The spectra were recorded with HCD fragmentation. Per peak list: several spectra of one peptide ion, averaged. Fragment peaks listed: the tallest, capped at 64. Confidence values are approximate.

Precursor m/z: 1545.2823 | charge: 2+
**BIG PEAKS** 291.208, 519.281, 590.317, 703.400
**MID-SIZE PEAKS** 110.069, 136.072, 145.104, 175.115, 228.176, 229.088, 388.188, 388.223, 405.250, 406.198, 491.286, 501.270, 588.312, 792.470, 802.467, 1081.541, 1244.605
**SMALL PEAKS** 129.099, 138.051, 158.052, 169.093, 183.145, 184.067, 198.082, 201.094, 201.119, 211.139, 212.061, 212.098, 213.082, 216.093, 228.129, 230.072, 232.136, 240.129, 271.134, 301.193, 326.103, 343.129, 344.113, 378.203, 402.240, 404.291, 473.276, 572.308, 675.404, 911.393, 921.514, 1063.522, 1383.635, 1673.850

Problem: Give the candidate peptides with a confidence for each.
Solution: (+144.10)-SSSLALVGTNNNDPIFAYC(+57.02)EK(+144.10)DNK(+144.10), probability 99%

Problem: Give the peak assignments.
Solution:
m/z 136.072: Imm-Y
m/z 145.104: whole tag
m/z 183.145: int. PI-28
m/z 198.082: int. TN-18
m/z 201.094: int. NN-28
m/z 201.119: int. SL
m/z 211.139: int. PI
m/z 213.082: int. DP
m/z 216.093: int. TN
m/z 229.088: int. NN
m/z 230.072: int. ND
m/z 232.136: b1
m/z 291.208: y1
m/z 343.129: int. NNN
m/z 344.113: int. NND
m/z 378.203: a3
m/z 388.188: b3-18
m/z 388.223: y2-17
m/z 402.240: int. EK(+144.10)
m/z 405.250: y2
m/z 406.198: b3
m/z 491.286: a4
m/z 501.270: b4-18
m/z 519.281: b4
m/z 572.308: b5-18
m/z 590.317: b5
m/z 675.404: a6
m/z 703.400: b6
m/z 792.470: y4
m/z 802.467: b7
m/z 921.514: y5
m/z 1063.522: y6-18
m/z 1081.541: y6
m/z 1244.605: y7

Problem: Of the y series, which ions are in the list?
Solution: y1, y2, y4, y5, y6 and y7.

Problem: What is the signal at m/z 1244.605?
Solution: m/z 1244.605 is y7: the last 7 residues (YCEKDNK), charge 1+.